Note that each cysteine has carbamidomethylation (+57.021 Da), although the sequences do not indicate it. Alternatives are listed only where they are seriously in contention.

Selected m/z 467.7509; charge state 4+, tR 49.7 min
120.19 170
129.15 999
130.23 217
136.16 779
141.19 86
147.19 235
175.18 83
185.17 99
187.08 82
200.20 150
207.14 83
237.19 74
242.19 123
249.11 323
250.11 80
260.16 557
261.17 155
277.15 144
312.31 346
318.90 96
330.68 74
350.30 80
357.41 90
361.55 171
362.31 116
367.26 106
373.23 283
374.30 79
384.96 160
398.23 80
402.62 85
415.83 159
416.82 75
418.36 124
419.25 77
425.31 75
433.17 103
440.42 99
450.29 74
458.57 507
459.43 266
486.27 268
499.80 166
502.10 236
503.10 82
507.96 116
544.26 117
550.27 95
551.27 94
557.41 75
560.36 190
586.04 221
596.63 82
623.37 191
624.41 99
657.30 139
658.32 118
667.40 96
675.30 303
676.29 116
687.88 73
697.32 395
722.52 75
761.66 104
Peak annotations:
m/z 147.19: y1
m/z 260.16: y2
m/z 560.36: y6
m/z 675.30: y7
m/z 458.57: y9(2+)
m/z 697.32: y13(2+)
m/z 277.15: b2
m/z 312.31: b5(2+)
m/z 129.15: y1-H2O
m/z 242.19: y2-H2O
m/z 486.27: y5-NH3
m/z 657.30: y7-H2O
m/z 687.88: y13-H2O(2+)
m/z 249.11: a2
m/z 623.37: b5 or y12(2+)
m/z 120.19: imm F
m/z 136.16: imm Y
m/z 676.29: y7 isotope
Peptide candidates:
  LYAKFEEALKN[+0.9840]GAGDLK | fairly confident
Calculated mass: 1866.9727 Da
Share of listed intensity explained: 52%
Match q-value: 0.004
Precursor neutral mass: 1866.974 Da
Residues whose order the peaks leave open: L1-Y2, A3-K4, E6-A8, L9-K10, G12-D15

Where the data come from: Sample organism: Methylorubrum extorquens PA1. Sample conditions: strain: PA1; material: bacterial cells; setting: in planta (Arabidopsis thaliana phyllosphere). Proteolysis: trypsin. Measured on Orbitrap Fusion (HCD). Fragment masses are of low resolution, good to about 0.5 m/z.